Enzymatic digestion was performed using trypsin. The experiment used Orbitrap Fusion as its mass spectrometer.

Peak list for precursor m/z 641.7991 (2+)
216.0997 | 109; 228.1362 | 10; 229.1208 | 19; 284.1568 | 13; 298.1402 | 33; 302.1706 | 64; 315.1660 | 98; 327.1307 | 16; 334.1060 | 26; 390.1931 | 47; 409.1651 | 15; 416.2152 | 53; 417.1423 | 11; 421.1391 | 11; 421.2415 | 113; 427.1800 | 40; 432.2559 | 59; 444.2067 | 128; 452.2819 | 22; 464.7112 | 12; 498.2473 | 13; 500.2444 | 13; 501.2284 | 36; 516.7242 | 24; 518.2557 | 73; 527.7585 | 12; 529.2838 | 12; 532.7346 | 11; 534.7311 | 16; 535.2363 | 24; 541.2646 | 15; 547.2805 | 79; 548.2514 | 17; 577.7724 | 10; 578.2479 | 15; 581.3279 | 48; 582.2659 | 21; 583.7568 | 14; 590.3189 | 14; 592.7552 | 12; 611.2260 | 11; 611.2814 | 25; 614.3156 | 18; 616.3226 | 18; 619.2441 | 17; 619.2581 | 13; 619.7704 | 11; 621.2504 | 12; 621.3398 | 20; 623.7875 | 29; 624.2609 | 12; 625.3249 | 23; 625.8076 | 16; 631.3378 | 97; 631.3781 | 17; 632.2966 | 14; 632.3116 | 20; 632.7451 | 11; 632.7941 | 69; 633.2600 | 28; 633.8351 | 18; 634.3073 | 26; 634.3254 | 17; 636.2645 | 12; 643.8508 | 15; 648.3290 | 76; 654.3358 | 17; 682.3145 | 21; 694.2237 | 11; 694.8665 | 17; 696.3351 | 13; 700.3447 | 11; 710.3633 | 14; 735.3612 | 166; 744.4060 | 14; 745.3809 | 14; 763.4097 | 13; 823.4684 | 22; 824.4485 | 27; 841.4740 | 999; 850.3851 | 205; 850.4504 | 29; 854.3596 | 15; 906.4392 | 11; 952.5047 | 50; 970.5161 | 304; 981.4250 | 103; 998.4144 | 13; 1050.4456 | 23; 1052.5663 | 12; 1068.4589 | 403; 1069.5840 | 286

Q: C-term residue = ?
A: R, that is, arginine.

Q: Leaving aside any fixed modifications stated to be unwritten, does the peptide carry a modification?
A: Negative.

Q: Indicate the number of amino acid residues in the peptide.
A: Number of residues: 12.

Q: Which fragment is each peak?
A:
- 432.2559: y4
- 547.2805: y5 +D
- 648.3290: y6 +T
- 735.3612: y7 +S
- 850.3851: y8 +D
- 981.4250: y9 +M
- 1068.4589: y10 +S
- 534.7311: y10++
- 302.1706: b3 +TIS
- 1050.4456: y10-H2O
- 582.2659: y11-H2O++
- 284.1568: b3-H2O
- 632.7941: precursor-H2O++
- 334.1060: internal SMD
- 421.1391: internal SMDS

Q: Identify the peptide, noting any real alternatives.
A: TISMDSTDGLSR
Posterior probability: 99%